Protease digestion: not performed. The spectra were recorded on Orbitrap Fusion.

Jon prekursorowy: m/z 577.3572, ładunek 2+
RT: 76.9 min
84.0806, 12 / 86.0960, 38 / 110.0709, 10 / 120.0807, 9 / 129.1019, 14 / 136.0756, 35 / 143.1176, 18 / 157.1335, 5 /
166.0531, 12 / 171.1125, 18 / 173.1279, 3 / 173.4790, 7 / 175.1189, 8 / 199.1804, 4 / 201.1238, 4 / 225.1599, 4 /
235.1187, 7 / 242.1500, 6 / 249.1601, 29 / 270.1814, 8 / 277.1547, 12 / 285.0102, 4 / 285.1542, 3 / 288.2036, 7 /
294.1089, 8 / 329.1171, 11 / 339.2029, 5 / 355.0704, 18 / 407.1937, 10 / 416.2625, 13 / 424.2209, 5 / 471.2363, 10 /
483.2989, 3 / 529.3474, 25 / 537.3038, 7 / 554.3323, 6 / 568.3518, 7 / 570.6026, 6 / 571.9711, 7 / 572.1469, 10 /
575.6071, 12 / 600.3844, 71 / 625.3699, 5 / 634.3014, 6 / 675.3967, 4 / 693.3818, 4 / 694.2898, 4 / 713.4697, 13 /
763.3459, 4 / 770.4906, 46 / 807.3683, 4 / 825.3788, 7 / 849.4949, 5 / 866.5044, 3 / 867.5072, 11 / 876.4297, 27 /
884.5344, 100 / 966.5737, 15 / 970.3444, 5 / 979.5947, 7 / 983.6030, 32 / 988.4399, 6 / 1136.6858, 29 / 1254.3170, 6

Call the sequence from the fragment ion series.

Since the precursor at m/z 577.3572 has charge 2+, its neutral mass is 1152.700 Da.

Here is the y series, read from the C-terminus and starting from water plus a proton (19.018):
y1 175.1189: +156.1011 = R
y2 288.2036: +113.0847 = L/I
y3 416.2625: +128.0589 = Q
y4 529.3474: +113.0849 = L/I
y5 600.3844: +71.0370 = A
y6 713.4697: +113.0853 = L/I
y7 770.4906: +57.0209 = G
y8 884.5344: +114.0438 = N
y9 983.6030: +99.0686 = V
Gap between the last y ion and the whole peptide (MH+): 170.10 = a gap consistent with A + V, or G + L/I

We read the b series from the N-terminus, starting from a proton (1.007):
b2 171.1125: +170.1052 = a gap consistent with A + V, or G + L/I
b3 270.1814: +99.0689 = V
b 554.3323: +284.1509 = a gap consistent with Q + R
b 625.3699: +71.0376 = A
b 866.5044: +241.1345 = a gap consistent with L/I + Q
b 979.5947: +113.0903 = L/I
Final b -> MH+ less water: 156.10 = R

Putting the steps together: [170.1052 Da]VNGLALQLR. This is not a full sequence. Mass does not tell L from I, so L stands for either.

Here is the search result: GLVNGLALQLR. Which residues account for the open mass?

170.1052 Da is GL, whose residues add up to 170.106.
Calculated mass 1152.698 Da; observed 1152.700 Da.

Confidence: 99%
Fragment assignments:
86.0960 immonium L/I
143.1176 a2
171.1125 b2
175.1189 y1
242.1500 internal LQ
270.1814 b3
285.1542 internal NGL
288.2036 y2
416.2625 y3
424.2209 b5-NH3
529.3474 y4
537.3038 b6-NH3
554.3323 b6
568.3518 prec-H2O(2+)
600.3844 y5
625.3699 b7
713.4697 y6
770.4906 y7
866.5044 b9
867.5072 y8-NH3
884.5344 y8
966.5737 y9-NH3
979.5947 b10
983.6030 y9